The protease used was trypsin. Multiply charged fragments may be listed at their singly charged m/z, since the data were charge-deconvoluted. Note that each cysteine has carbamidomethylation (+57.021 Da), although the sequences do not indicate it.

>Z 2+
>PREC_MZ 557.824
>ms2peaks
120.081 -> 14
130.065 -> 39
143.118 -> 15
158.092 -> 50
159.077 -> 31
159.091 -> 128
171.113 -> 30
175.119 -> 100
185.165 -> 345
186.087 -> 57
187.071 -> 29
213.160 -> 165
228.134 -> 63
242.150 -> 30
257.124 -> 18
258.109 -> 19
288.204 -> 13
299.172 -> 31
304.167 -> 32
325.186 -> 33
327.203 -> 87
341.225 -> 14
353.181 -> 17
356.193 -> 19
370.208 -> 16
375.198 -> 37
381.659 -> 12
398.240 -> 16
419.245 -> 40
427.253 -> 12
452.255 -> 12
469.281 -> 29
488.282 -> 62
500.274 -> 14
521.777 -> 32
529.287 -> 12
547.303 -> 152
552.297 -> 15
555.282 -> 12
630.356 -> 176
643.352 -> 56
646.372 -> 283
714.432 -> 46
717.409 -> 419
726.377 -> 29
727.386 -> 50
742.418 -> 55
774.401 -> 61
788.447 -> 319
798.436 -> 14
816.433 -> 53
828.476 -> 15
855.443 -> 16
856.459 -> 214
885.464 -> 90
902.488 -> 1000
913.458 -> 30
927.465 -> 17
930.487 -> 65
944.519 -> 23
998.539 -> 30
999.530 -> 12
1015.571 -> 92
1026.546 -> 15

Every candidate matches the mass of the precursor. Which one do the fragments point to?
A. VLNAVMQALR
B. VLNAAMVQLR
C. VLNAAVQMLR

VLNAAVQMLR, labeled C.

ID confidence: high
Ion assignments: 175.119 (y1), 288.204 (y2), 419.245 (y3), 547.303 (y4), 646.372 (y5), 717.409 (y6), 788.447 (y7), 902.488 (y8), 1015.571 (y9), 213.160 (b2), 327.203 (b3), 398.240 (b4), 469.281 (b5), 158.092 (y1-NH3), 885.464 (y8-NH3), 998.539 (y9-NH3), 452.255 (b5-NH3), 185.165 (a2), 143.118 (int(AV-CO)), 171.113 (int(AV)), 186.087 (int(NA)), 228.134 (int(LN)), 242.150 (int(AAV)), 257.124 (int(NAA)), 299.172 (int(LNA)), 356.193 (int(NAAV)), 370.208 (int(LNAA))